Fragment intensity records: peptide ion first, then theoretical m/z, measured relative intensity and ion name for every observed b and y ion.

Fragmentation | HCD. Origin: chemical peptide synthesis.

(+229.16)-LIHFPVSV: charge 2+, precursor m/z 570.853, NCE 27
205.1183 11 y2
304.1867 3 y3
343.2543 4 b1
370.7365 52 b4^2+
401.2395 62 y4
419.2628 33 b5^2+
456.3383 11 b2
468.7971 100 b6^2+
512.3130 32 b7^2+
548.3079 13 y5
593.3973 52 b3
740.4656 84 b4
936.5869 3 b6

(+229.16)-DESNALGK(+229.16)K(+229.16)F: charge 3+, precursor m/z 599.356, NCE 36
166.0863 25 y1
345.1971 63 b1
469.3154 40 y4^2+
474.2397 60 b2
523.3442 63 y2
525.8574 19 y5^2+
561.2718 39 b3
561.3760 34 y6^2+
618.3975 27 y7^2+
637.3613 53 b8^2+
661.9135 79 y8^2+
675.3147 67 b4
726.4348 100 y9^2+
746.3518 82 b5
859.4359 62 b6
916.4573 26 b7
937.6235 76 y4
1050.7075 19 y5

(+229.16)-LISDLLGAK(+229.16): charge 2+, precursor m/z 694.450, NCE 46
343.2543 100 b1
376.2757 33 y1
447.3128 13 y2
456.3383 23 b2
504.3343 32 y3
543.3704 8 b3
617.4184 12 y4
658.3973 73 b4
730.5024 9 y5
771.4814 14 b5
845.5294 2 y6
884.5654 4 b6
932.5614 4 y7
941.5869 4 b7
1045.6455 2 y8